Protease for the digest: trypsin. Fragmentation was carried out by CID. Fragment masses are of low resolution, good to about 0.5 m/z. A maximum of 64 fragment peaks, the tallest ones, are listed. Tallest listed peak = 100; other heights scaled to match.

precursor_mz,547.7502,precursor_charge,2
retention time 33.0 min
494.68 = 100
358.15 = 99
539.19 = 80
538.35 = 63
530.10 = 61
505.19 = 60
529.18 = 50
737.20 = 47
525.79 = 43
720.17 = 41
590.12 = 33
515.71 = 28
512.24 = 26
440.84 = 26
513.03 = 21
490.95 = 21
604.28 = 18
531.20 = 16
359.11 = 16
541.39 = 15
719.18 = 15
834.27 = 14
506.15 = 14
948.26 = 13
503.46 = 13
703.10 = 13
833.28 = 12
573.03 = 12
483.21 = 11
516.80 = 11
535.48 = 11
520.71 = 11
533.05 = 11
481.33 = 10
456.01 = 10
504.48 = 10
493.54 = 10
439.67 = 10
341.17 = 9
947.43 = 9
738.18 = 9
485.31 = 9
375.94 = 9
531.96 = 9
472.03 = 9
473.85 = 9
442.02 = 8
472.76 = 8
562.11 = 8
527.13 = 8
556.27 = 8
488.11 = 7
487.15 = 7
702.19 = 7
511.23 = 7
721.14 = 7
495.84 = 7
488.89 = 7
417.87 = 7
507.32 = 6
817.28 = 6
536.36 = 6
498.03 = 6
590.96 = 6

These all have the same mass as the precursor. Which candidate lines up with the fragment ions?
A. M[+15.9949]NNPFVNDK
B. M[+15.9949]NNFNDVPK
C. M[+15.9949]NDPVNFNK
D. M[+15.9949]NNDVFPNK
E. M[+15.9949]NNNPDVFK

Answer D: M[+15.9949]NNDVFPNK.

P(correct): 0.99
Peak assignments: 358.15 = y3, 505.19 = y4, 604.28 = y5, 833.28 = y7, 947.43 = y8, 375.94 = b3, 590.12 = b5, 737.20 = b6, 834.27 = b7, 948.26 = b8, 487.15 = y4-18, 488.11 = y4-17, 702.19 = y6-17, 573.03 = b5-17, 720.17 = b6-17, 817.28 = b7-17, 562.11 = a5, 719.18 = b6-18 or y6, 538.35 = precursor-18^2, 506.15 = y4 13C, 590.96 = b5 13C, 721.14 = b6-17 13C, 738.18 = b6 13C